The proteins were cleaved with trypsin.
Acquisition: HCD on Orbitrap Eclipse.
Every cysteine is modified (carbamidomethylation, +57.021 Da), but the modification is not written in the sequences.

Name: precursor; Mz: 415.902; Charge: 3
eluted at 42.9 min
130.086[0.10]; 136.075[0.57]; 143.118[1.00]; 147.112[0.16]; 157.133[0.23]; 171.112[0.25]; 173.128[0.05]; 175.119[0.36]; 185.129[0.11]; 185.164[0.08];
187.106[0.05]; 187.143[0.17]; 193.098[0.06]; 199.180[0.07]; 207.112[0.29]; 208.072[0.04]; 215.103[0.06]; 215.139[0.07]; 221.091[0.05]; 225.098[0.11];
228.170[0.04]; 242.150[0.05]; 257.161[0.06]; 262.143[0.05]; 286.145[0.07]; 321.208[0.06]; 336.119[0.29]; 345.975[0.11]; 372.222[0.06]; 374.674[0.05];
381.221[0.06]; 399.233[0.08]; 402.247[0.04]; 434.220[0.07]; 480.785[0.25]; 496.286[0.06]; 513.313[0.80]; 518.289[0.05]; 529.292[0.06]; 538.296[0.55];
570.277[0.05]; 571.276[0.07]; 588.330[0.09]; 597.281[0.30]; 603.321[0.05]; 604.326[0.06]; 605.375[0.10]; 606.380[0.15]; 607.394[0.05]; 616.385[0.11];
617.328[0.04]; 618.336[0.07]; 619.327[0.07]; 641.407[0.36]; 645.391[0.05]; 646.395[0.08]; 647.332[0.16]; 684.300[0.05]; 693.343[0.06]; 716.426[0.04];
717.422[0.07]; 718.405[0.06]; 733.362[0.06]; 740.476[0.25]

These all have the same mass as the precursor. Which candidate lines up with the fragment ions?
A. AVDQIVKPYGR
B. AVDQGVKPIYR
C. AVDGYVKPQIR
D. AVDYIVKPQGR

C - AVDGYVKPQIR. b and y ion matches: 5 for A, 6 for B, 9 for C and 5 for D.

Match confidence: high, 99%
Identified fragments: 136.075 is immonium Y; 143.118 is a2; 171.112 is b2; 175.119 is y1; 187.106 is int(VD-CO); 193.098 is int(GY-CO); 215.103 is int(VD); 221.091 is int(GY); 228.170 is int(VK); 242.150 is int(QI); 257.161 is y4^2+; 321.208 is y5^2+; 336.119 is int(DGY); 399.233 is y3-NH3; 480.785 is y8^2+; 496.286 is y4-NH3; 513.313 is y4; 529.292 is y9-H2O^2+; 538.296 is y9^2+; 641.407 is y5; 740.476 is y6